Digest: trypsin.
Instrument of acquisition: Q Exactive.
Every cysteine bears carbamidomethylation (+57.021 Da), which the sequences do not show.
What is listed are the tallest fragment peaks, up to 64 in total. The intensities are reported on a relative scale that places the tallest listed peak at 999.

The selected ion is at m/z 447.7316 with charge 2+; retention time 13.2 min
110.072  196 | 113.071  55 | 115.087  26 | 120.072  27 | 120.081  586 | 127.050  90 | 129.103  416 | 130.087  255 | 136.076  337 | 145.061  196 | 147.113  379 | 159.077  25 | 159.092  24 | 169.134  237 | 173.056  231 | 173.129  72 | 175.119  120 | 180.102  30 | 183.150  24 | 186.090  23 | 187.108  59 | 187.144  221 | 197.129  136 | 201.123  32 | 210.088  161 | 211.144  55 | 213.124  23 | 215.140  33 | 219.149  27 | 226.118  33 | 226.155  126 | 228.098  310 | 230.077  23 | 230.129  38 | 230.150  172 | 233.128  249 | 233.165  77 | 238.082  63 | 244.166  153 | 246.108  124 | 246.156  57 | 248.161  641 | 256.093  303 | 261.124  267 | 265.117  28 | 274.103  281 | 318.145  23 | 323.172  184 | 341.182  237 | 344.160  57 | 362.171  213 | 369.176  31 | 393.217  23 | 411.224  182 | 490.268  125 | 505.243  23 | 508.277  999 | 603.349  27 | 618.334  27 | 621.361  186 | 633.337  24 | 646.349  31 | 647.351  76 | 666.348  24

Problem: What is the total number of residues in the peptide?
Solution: Residues: 8.

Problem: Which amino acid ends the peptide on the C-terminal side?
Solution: Lysine, i.e. K.

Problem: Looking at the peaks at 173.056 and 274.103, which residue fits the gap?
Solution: Difference 101.047, in line with threonine (T) (residue mass 101.048).

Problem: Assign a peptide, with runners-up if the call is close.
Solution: DGTLPYTK, confident

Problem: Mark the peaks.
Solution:
129.103,y1-H2O+
130.087,y1-NH3+
136.076,immonium Y
145.061,a2+
147.113,y1+
159.077,GT internal
173.056,b2+
183.150,LP-CO internal
187.144,TL-CO internal
197.129,TL-H2O internal
211.144,LP internal
215.140,TL internal
230.150,y2-H2O+
233.128,PY-CO internal
246.108,a3+
248.161,y2+
256.093,b3-H2O+
261.124,PY internal
265.117,YT internal
274.103,b3+
344.160,PYT-H2O internal
362.171,PYT internal
369.176,b4-H2O+
393.217,y3-H2O+
411.224,y3+
490.268,y4-H2O+
508.277,y4+
603.349,y5-H2O+
621.361,y5+